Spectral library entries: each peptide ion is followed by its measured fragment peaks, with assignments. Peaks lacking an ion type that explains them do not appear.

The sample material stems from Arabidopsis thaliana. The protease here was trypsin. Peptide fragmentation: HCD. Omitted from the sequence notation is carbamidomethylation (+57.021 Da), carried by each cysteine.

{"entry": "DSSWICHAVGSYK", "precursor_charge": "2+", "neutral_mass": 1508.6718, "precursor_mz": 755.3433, "MZ": [129.1020, 130.0860, 136.0755, 147.1127, 159.0917, 171.1132, 175.0711, 185.0551, 203.0661, 246.1243, 272.0887, 274.1196, 298.0981, 310.1768, 369.1350, 448.1862, 454.2325, 458.1694, 468.2042, 476.1813, 482.2214, 553.3005, 624.3401, 761.3985, 886.3616, 903.4187, 921.4305, 957.3951, 1034.5157], "rel_int": [22, 18, 26, 23, 100, 8, 11, 7, 8, 13, 20, 17, 17, 14, 16, 10, 29, 14, 10, 8, 7, 25, 33, 31, 11, 8, 67, 16, 38], "annotation": ["y1-H2O", "y1-NH3", "imm. Y", "y1", "imm. W", "internal AV", "a2", "b2-H2O", "b2", "internal SW-CO", "b3-H2O", "internal SW", "internal CH", "y2", "internal CHA", "a4", "y4", "b4-H2O", "internal CHAV", "b4", "internal ICHA", "y5", "y6", "y7", "b7", "y8-H2O", "y8", "b8", "y9"]}
Match confidence: 0.99

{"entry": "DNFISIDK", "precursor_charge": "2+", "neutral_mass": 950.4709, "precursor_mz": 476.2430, "MZ": [120.0804, 129.1019, 130.0855, 147.1125, 173.1278, 201.1231, 202.0821, 212.0656, 213.0506, 230.0768, 233.1642, 244.1297, 261.1587, 262.1395, 316.1482, 330.1823, 348.1918, 375.2236, 462.2557, 575.3397, 722.4070], "rel_int": [59, 39, 18, 44, 34, 20, 24, 16, 23, 65, 22, 15, 10, 100, 11, 18, 13, 19, 87, 29, 15], "annotation": ["imm. F", "y1-H2O", "y1-NH3", "y1", "internal IS-CO", "internal IS", "a2", "b2-H2O", "b2-NH3", "b2", "internal FI-CO", "y2-H2O", "internal FI", "y2", "internal SID", "internal FIS-H2O", "internal FIS", "y3", "y4", "y5", "y6"]}
Match confidence: 0.99

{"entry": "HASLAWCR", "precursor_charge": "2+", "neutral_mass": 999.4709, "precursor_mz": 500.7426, "MZ": [110.0709, 159.0914, 175.1183, 181.1080, 201.1239, 209.1029, 272.1610, 318.1234, 504.2020, 592.2639, 705.3550, 792.3812, 863.4185], "rel_int": [100, 8, 14, 37, 6, 48, 7, 16, 8, 12, 8, 62, 57], "annotation": ["imm. H", "imm. W", "y1", "a2", "internal SL", "b2", "internal ASL", "y2-NH3", "y3-NH3", "y4", "y5", "y6", "y7"]}
Match confidence: 0.99

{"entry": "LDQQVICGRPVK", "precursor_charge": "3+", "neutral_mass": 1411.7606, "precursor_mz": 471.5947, "MZ": [129.1022, 130.0862, 147.1129, 201.1235, 229.1189, 244.0931, 274.1199, 339.1674, 343.2342, 358.6983, 372.1523, 374.1606, 415.2400, 487.2453, 556.3575, 584.3193, 699.3620, 716.3873, 812.4467, 829.4705, 928.5378, 1056.5940], "rel_int": [32, 8, 11, 14, 11, 24, 12, 13, 11, 12, 15, 10, 8, 9, 31, 10, 14, 100, 9, 80, 39, 13], "annotation": ["y1-H2O", "y1-NH3", "y1", "a2", "b2", "internal DQ", "internal IC", "b3-H2O", "y3", "y6++", "internal DQQ", "internal CGR", "y7++", "internal ICGR", "y5", "y10-NH3++", "y6-NH3", "y6", "y7-NH3", "y7", "y8", "y9"]}
Match confidence: 0.99